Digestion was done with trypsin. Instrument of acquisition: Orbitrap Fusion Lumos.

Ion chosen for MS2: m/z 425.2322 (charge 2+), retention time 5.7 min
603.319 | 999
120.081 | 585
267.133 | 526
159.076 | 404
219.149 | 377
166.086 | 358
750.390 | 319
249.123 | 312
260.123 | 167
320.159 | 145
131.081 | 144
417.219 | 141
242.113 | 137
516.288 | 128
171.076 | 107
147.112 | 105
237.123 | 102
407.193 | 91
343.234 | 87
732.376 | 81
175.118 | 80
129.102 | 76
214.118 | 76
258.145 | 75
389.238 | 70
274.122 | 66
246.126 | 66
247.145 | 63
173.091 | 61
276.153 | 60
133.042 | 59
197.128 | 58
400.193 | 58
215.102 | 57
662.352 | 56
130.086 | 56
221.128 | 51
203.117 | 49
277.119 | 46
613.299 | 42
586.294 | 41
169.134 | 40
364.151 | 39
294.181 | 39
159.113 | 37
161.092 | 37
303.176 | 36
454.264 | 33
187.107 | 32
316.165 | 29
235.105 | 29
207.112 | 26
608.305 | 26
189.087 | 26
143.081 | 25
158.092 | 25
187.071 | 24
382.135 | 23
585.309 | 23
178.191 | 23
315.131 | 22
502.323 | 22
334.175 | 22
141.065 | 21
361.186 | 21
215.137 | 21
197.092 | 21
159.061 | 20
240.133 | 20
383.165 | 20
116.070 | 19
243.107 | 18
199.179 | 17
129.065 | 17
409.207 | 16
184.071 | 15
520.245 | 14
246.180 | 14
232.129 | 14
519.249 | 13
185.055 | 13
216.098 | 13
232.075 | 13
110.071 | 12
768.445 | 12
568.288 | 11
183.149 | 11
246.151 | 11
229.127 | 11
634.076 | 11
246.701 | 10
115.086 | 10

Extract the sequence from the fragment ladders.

Precursor (2+) at m/z 425.2322: neutral mass 848.450 Da.

y ladder (C-terminus first), start = water + proton (19.018):
y1 175.118: +156.100 = R
y(n) 303.176: +128.058 = a gap that may be Q, or A + G (this step gives no order)
y(n) 417.219: +114.043 = N
y(n) 516.288: +99.069 = V
y(n) 603.319: +87.031 = S
y(n) 750.390: +147.071 = F
From the last y ion to the whole peptide (MH+): 99.07 = V

Reading from the N-terminal end, the b series starts at a proton (1.007):
b2 247.145: +246.138 = a gap that may be F + V (this step gives no order)
b3 334.175: +87.030 = S

These singly charged ions give only part of the sequence: VFSVN<128.058>R.

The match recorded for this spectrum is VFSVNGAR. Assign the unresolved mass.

GA weighs 128.059, for the gap of 128.058.
Whole peptide: calculated 848.450 Da, measured 848.450.

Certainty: 99%
Peak labels: imm F at 120.081 | y1-NH3 at 158.092 | y1 at 175.118 | a2 at 219.149 | y2-NH3 at 229.127 | NGA internal at 243.107 | b2 at 247.145 | y3 at 303.176 | b3-H2O at 316.165 | b3 at 334.175 | y4-NH3 at 400.193 | y4 at 417.219 | y5 at 516.288 | y6-H2O at 585.309 | b6-H2O at 586.294 | y6 at 603.319 | y7-H2O at 732.376 | y7 at 750.390